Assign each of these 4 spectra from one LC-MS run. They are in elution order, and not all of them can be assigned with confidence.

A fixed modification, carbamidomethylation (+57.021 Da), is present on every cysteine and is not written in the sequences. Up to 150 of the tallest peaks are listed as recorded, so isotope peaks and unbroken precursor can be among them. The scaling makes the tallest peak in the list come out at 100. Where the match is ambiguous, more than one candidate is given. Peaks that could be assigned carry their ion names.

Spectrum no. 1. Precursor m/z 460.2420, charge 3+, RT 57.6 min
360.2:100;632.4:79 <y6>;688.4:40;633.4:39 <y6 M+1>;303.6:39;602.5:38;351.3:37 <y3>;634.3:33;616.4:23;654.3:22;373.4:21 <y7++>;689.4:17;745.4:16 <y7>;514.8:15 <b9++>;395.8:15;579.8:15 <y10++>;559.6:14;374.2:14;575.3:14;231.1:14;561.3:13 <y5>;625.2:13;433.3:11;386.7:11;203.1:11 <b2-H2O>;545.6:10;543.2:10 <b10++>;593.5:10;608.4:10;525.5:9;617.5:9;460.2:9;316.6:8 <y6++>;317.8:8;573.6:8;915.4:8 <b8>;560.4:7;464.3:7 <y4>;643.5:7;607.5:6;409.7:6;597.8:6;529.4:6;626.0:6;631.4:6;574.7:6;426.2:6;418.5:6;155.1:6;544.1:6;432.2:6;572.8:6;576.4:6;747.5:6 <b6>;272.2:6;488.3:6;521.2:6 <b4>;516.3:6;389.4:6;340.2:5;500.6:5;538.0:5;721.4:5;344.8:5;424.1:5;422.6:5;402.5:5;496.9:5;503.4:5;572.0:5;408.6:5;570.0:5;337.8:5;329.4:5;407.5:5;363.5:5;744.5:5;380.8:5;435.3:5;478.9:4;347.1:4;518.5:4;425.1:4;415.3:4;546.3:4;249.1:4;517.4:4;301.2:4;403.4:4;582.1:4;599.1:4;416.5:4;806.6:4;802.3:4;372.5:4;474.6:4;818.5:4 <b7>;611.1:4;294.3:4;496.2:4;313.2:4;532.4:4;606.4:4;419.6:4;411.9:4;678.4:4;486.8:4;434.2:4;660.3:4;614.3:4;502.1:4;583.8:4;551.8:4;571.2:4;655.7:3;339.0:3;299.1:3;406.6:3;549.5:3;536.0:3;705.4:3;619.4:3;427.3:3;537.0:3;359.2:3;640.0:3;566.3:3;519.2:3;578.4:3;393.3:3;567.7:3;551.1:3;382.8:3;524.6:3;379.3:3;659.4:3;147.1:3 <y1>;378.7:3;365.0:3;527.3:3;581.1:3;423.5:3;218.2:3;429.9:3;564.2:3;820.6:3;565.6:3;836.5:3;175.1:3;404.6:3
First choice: GYHYIIAN[-17.0265]LGFK
Assignment confidence: probable
Close rivals: n/a
Residues whose order the peaks leave open: G1-Y2, H3-Y4

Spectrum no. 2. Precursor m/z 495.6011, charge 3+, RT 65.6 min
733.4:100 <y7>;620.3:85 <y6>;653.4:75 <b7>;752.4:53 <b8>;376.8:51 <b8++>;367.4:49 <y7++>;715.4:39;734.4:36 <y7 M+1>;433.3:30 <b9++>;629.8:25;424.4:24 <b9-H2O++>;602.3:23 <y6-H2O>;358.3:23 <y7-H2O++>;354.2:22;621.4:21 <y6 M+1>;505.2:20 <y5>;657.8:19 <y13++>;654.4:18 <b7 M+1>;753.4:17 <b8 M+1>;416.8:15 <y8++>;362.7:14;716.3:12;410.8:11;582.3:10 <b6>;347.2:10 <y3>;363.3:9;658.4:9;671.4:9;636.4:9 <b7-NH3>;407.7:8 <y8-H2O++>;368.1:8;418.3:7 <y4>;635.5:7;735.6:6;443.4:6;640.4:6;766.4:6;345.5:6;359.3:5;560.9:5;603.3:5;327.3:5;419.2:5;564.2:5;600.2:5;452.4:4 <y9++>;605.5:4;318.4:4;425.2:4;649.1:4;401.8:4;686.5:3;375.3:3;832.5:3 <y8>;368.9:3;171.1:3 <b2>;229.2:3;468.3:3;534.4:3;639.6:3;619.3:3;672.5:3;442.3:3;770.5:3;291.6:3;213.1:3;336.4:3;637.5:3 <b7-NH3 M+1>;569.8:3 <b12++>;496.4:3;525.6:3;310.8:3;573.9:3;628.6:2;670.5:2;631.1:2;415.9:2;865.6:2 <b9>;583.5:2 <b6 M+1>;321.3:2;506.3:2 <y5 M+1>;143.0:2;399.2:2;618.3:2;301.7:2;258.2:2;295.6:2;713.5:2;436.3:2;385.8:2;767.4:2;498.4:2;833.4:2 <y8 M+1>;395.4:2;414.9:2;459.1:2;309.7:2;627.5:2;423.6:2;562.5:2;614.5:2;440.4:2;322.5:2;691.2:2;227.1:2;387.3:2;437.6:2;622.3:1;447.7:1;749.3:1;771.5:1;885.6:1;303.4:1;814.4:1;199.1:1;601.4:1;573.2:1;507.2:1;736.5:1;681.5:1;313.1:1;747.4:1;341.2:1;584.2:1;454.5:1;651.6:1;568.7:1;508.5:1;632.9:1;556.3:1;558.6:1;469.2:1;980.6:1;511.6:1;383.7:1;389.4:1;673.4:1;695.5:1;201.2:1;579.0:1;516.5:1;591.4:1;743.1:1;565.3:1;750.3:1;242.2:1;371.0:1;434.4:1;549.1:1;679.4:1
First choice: GLST[-18.0106]LQAVLDSAAEK
Assignment confidence: uncertain
Close rivals: GLS[-18.0106]TLQAVLDSAAEK, outside chance

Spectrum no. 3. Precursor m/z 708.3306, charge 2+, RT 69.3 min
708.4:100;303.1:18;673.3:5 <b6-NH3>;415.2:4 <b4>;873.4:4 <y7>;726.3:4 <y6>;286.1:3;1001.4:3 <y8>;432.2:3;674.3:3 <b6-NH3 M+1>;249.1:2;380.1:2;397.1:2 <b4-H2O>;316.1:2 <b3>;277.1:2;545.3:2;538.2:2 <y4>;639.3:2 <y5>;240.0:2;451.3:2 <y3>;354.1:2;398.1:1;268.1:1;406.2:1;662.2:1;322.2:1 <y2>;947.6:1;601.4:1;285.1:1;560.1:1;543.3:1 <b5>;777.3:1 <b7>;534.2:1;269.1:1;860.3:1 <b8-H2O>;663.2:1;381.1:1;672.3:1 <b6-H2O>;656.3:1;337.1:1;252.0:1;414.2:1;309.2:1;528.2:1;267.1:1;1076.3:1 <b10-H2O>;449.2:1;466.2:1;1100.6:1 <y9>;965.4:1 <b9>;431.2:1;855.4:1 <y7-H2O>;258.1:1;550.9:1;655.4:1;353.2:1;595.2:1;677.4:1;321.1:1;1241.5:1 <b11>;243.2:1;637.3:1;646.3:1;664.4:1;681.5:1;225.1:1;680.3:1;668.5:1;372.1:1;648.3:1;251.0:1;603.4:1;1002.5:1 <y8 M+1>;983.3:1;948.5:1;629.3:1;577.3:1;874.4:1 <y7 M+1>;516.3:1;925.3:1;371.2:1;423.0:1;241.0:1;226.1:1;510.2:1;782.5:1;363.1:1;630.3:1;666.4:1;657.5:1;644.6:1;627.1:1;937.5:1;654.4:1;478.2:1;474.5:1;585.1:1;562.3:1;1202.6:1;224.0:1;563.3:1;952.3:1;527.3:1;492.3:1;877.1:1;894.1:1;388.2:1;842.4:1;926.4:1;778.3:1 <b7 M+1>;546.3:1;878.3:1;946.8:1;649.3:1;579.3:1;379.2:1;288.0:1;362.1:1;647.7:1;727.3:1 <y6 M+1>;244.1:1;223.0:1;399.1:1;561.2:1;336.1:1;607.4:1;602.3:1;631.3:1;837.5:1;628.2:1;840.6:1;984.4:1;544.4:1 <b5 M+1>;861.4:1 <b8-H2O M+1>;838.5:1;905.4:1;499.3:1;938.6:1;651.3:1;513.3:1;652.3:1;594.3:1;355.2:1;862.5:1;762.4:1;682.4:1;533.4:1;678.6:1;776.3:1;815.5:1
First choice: [+27.9949]-VGMVQFSTSEFR
Assignment confidence: favoured
Close rivals: n/a

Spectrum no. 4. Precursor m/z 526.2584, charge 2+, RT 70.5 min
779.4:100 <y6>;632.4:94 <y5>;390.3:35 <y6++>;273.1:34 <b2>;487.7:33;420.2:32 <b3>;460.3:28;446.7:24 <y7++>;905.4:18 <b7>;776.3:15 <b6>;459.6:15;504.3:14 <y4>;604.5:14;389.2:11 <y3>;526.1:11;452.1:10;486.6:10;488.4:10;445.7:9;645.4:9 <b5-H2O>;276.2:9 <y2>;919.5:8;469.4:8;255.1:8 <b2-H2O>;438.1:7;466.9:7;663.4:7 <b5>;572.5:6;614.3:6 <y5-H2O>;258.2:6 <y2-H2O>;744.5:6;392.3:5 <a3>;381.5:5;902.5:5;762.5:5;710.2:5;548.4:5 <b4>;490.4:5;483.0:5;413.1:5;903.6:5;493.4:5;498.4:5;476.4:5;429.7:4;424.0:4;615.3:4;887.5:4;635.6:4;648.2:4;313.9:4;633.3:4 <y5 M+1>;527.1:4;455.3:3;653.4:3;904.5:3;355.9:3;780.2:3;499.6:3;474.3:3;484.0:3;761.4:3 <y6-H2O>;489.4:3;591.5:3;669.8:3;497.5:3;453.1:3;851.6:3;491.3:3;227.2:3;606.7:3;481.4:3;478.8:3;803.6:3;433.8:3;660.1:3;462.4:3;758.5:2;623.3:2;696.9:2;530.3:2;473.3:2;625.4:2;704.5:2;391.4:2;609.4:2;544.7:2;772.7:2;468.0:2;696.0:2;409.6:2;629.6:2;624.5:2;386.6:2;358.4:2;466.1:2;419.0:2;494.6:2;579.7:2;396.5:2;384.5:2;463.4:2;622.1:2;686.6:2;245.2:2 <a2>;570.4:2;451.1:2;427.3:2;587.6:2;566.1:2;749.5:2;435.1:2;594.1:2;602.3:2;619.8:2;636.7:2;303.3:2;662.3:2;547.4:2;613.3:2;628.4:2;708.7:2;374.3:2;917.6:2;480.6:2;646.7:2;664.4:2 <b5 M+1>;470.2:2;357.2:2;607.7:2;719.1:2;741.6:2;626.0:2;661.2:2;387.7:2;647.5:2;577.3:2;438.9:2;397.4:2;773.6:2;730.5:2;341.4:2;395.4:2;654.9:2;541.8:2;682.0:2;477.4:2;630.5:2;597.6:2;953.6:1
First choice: [+27.9949]-MLFQDLEK
Assignment confidence: probable
Close rivals: n/a
Residues whose order the peaks leave open: none

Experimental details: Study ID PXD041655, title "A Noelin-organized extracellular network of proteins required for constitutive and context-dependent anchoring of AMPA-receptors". Species listed for the study: Mus musculus and Rattus norvegicus. Sample details: method: Orbitrap Elite, nanoLC-MS/MS, CID top-10, positive; genotype: wild type; treatment: affinity purification with anti-GluA1-4 antibody mix. The proteins were cleaved with trypsin. The fragments were produced by CID. Expect fragment mass errors of up to 0.5 m/z.